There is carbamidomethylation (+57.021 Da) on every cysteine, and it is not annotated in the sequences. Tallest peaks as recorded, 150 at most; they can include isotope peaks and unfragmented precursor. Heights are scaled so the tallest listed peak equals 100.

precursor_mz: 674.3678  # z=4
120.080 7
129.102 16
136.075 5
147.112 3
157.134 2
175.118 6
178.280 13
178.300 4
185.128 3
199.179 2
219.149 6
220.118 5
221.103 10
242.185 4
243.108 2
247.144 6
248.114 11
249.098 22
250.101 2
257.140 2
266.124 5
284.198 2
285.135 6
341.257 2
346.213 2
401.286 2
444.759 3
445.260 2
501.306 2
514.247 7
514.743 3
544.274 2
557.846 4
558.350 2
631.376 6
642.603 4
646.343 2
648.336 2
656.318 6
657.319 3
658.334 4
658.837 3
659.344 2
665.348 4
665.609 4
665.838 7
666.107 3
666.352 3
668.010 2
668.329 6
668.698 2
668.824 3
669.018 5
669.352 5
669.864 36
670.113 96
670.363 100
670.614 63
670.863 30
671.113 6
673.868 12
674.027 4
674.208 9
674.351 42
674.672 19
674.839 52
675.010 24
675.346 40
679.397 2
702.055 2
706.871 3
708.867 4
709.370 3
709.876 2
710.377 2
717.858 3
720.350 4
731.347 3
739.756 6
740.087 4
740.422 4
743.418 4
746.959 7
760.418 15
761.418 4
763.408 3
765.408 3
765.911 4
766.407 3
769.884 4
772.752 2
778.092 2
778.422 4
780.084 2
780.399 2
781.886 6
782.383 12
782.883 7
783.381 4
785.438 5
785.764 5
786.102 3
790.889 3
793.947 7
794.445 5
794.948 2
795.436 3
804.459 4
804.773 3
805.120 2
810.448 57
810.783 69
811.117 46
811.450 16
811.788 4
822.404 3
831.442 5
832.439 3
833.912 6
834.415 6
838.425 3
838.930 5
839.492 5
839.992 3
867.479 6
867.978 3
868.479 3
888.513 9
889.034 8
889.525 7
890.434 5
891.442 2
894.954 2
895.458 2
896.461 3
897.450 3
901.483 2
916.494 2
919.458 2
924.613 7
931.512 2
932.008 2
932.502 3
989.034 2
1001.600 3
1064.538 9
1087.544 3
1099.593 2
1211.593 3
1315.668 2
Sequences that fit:
  QHPDLVRDYVEVELLKETELIR, 99%
PTMs: none | Molecular formula: C120H196N32O38 | Theoretical neutral mass: 2693.4388 Da | Protein match: Tektin-4 (Tekt4, Q149S1) | Location: 163-184 | Taxon: Mus musculus | Residues whose order the peaks leave open: Q1-H2, V6-D8, Y9-E13, T18-E19
Fragment assignments: 175.12 is y1; 401.29 is y3; 631.38 is y5; 760.42 is y6; 888.51 is y7; 444.76 is y7^2; 1001.60 is y8; 501.31 is y8^2; 557.85 is y9^2; 867.48 is y14^2; 702.06 is y17^3; 739.76 is y18^3; 778.09 is y19^3; 810.45 is y20^3; 266.12 is b2; 790.89 is b13^2; 916.49 is y15-17^2; 248.11 is b2-18; 249.10 is b2-17; 668.33 is b11-17^2; 717.86 is b12-17^2; 781.89 is b13-18^2; 782.38 is b13-17^2; 838.43 is b14-18^2; 838.93 is b14-17^2; 894.95 is b15-18^2; 669.86 is precursor-18^4; 670.11 is precursor-17^4; 242.19 is int LK; 136.08 is imm. Y; 250.10 is b2-17 13C; 445.26 is y7^2 13C; 558.35 is y9^2 13C; 670.36 is precursor-17^4 13C; 670.61 is precursor-17^4 13C2; 670.86 is precursor-17^4 13C3; 740.09 is y18^3 13C; 740.42 is y18^3 13C2; 761.42 is y6 13C; 778.42 is y19^3 13C; 782.88 is b13-17^2 13C; 783.38 is b13-17^2 13C2; 810.78 is y20^3 13C; 811.12 is y20^3 13C2; 811.45 is y20^3 13C3; 867.98 is y14^2 13C; 868.48 is y14^2 13C2; 895.46 is b15-18^2 13C

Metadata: Origin (species): Mus musculus. Sample conditions: material: chromatoid body from testis; genotype: Smg6 germ-cell conditional knockout (Ngn3-Cre); extract: DDX4 immunoprecipitation (chromatoid body isolation). Proteins were digested with trypsin. Data were collected with HCD fragmentation on LTQ Orbitrap Elite.